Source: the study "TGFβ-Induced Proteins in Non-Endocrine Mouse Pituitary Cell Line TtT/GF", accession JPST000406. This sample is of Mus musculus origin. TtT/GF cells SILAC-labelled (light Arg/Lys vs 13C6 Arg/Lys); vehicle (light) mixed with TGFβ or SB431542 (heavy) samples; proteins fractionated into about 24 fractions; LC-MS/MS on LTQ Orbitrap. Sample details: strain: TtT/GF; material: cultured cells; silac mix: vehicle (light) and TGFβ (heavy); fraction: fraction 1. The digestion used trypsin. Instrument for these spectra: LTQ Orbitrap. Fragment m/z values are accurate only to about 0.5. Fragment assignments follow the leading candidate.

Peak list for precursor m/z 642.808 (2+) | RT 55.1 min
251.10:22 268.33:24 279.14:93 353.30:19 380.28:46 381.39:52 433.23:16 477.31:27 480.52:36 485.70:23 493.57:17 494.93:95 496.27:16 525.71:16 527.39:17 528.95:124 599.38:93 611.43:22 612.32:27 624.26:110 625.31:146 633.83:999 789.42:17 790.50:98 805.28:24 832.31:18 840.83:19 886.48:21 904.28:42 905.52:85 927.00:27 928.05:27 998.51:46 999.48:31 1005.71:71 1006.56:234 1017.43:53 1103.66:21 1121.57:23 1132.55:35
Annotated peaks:
268.33 → y2
279.14 → b2
380.28 → b3
381.39 → y3
477.31 → b4-H2O
480.52 → y4
494.93 → y8-H2O(2+) or b4
624.26 → b5-H2O
625.31 → y5-H2O or b5-NH3
633.83 → p-H2O(2+)
790.50 → y6
805.28 → b6
886.48 → b7-H2O
904.28 → b7
905.52 → y7
1006.56 → y8
1017.43 → b8
1103.66 → y9-H2O
1121.57 → y9
1132.55 → b9
Putative IDs:
  YDTDFYVLDK(+6.02), probability 0.99
Calculated monoisotopic mass: 1283.6017 Da; Intensity explained: 77%; Source protein: Aspartate--tRNA ligase, cytoplasmic (Dars1, Q922B2); Taxon: Mus musculus; Observed mass: 1283.601 Da; Order not fixed by the main ion series: F5-Y6